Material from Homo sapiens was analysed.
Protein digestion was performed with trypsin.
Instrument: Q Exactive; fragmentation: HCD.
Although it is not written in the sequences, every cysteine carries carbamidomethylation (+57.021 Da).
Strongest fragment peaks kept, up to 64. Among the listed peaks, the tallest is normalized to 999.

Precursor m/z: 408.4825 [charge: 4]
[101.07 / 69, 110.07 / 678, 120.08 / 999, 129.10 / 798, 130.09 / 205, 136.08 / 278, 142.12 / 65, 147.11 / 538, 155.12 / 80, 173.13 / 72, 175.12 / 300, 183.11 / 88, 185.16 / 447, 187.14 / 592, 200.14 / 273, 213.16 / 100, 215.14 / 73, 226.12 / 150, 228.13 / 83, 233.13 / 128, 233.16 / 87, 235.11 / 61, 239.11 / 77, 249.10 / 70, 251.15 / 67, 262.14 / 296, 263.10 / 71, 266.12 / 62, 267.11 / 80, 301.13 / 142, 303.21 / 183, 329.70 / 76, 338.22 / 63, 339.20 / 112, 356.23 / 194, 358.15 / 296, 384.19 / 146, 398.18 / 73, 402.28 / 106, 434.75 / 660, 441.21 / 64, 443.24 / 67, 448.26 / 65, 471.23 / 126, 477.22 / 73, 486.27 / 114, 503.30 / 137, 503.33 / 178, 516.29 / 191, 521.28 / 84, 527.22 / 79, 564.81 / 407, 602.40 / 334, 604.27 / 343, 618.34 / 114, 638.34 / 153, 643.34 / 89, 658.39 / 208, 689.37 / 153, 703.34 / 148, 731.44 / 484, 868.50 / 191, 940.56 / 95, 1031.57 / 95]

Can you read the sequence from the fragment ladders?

For precursor m/z 408.4825 and charge 4+: neutral mass 1629.901 Da.

y series, C-terminal end first, starting from the mass of water plus a proton (19.018):
y1 175.12: +156.10 = R
y2 303.21: +128.09 = K
y3 402.28: +99.07 = V
y4 503.33: +101.05 = T
y5 602.40: +99.07 = V
y6 731.44: +129.04 = E
y7 868.50: +137.06 = H
y8 1031.57: +163.07 = Y
Between the last y ion and the whole peptide (MH+): 599.34 = a gap of unknown composition

b ladder, read from the N-terminal end, beginning with a proton (1.007):
b? 356.23: +355.22 = a gap of unknown composition
b? 503.30: +147.07 = F

b 503.30 plus y 1031.57 differs from the neutral mass plus two protons by 97.05 = P

These steps get as far as [gap 355.22]FPYHEVTVKR, leaving the gaps open.

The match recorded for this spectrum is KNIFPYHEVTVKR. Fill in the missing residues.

355.22 Da is KNI, whose residues add up to 355.222.
The whole peptide comes to 1629.899 Da, against 1629.901 measured.

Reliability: 0.99
Peak identities:
y1 175.12
y2 303.21
y3 402.28
y4 503.33
y5 602.40
y6 731.44
y7 868.50
y7++ 434.75
y8 1031.57
y8++ 516.29
y9++ 564.81
y10++ 638.34
b3 356.23
b4 503.30
b12+++ 486.27
b2-NH3 226.12
b3-H2O 338.22
b3-NH3 339.20
NI-CO internal 200.14
NI internal 228.13
HE-CO internal 239.11
HE-H2O internal 249.10
HE internal 267.11
YH internal 301.13
PYH internal 398.18
IFPY internal 521.28
PYHE internal 527.22
H immonium 110.07
F immonium 120.08
Y immonium 136.08